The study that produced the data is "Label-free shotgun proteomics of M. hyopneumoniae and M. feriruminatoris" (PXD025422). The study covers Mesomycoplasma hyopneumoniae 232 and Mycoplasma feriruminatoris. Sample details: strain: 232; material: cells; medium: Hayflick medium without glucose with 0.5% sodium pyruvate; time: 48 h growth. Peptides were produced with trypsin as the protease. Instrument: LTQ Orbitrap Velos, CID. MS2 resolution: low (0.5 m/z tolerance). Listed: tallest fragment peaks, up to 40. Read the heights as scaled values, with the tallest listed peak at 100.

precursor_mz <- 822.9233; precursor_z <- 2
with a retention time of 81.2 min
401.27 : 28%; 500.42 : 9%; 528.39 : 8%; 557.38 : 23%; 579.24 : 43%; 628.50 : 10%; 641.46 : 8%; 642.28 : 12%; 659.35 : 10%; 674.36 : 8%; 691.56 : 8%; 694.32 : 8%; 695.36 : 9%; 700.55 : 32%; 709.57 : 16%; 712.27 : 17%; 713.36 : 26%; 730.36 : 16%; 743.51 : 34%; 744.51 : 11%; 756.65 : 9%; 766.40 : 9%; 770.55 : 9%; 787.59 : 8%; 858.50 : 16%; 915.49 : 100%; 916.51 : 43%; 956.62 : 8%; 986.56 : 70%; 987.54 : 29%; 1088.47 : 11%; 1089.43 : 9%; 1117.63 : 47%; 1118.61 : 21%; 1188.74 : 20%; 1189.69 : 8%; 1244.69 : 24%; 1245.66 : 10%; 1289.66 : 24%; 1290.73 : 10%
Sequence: NLQTAMAGDN[Deamidated]AGVLLR
Confidence: very strong
Not ruled out: -
Mods: deamidation on N10
Chemical formula: C68H117N21O24S
Monoisotopic mass: 1643.8301 Da
Share of listed intensity explained: 88%
Bond coverage: 13 of 15
Protein: Elongation factor Tu (tuf, Q600B6)
Species: Mesomycoplasma hyopneumoniae
Neutral mass: 1643.832 Da
Annotation: 401.27 y3 +LLR, 500.42 y4 +V, 557.38 y5 +G, 628.50 y6 +A, 743.51 y7 +N[Deamidated], 858.50 y8 +D, 915.49 y9 +G, 986.56 y10 +A, 1117.63 y11 +M, 1188.74 y12 +A, 1289.66 y13 +T, 709.57 y14++ +Q, 766.40 y15++ +L, 528.39 b5, 659.35 b6 +M, 730.36 b7 +A, 787.59 b8 +G, 1088.47 b11 +DN[Deamidated]A, 1244.69 b13 +GV, 700.55 y14-H2O++, 641.46 b6-H2O, 642.28 b6-NH3, 712.27 b7-H2O, 713.36 b7-NH3, 744.51 y7 iso1, 916.51 y9 iso1, 987.54 y10 iso1, 1089.43 b11 iso1, 1118.61 y11 iso1, 1189.69 y12 iso1, 1245.66 b13 iso1, 1290.73 y13 iso1